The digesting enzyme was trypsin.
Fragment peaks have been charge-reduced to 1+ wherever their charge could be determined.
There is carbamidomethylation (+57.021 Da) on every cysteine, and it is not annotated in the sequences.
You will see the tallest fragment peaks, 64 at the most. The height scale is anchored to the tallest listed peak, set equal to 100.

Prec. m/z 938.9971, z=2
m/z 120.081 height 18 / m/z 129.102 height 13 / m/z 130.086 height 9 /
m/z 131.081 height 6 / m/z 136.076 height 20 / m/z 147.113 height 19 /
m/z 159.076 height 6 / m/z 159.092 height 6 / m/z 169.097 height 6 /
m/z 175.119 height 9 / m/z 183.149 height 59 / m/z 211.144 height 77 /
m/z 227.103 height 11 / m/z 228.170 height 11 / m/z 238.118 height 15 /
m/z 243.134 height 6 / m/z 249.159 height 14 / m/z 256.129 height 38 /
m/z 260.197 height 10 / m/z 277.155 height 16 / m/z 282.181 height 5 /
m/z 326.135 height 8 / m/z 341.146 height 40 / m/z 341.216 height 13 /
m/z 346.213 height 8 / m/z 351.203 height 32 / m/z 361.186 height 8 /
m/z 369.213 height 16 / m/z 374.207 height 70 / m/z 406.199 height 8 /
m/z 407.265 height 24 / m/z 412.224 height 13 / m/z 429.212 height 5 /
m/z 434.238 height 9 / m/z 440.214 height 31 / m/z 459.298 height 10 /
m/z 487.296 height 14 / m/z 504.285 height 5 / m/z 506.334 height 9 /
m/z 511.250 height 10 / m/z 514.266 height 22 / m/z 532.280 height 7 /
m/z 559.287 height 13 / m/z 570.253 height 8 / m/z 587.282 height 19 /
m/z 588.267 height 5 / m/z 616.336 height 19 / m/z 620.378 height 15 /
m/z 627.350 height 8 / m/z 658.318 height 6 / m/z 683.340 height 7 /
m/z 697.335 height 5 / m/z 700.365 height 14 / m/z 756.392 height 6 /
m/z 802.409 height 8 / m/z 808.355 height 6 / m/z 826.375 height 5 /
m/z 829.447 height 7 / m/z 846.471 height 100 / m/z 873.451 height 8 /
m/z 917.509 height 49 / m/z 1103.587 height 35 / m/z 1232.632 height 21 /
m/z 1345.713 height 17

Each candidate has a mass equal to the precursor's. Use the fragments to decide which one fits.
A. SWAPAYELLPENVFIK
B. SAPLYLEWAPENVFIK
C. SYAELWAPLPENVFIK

Answer: B, SAPLYLEWAPENVFIK.

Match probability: 0.99
Identified fragments:
y7	846.471
internal-PL	211.144
internal-PLY	374.207
internal-PL-CO	183.149
y8	917.509
internal-PEN	341.146
b3	256.129
y9	1103.587
b4-H2O	351.203
internal-PENV	440.214
y3	407.265
b5-H2O	514.266
y10	1232.632
imm. Y	136.076
internal-PENVF	587.282
internal-PLYLE	616.336
y1	147.113
imm. F	120.081
y11	1345.713
internal-LY	277.155
b4	369.213
y5	620.378
b3-H2O	238.118
internal-PENVFI	700.365
internal-LY-CO	249.159
a4	341.216
y1-H2O	129.102
internal-PE	227.103
y2	260.197
y4	506.334
y1-NH3	130.086
internal-YLE	406.199
internal-NVF	361.186
b6-H2O	627.350
internal-PLYLEW	802.409
b5	532.280
y7-NH3	829.447
internal-AP	169.097
imm. W	159.092
b7-H2O	756.392
b2	159.076
internal-LE	243.134
a2	131.081
internal-LEW	429.212
internal-APL	282.181
a5	504.285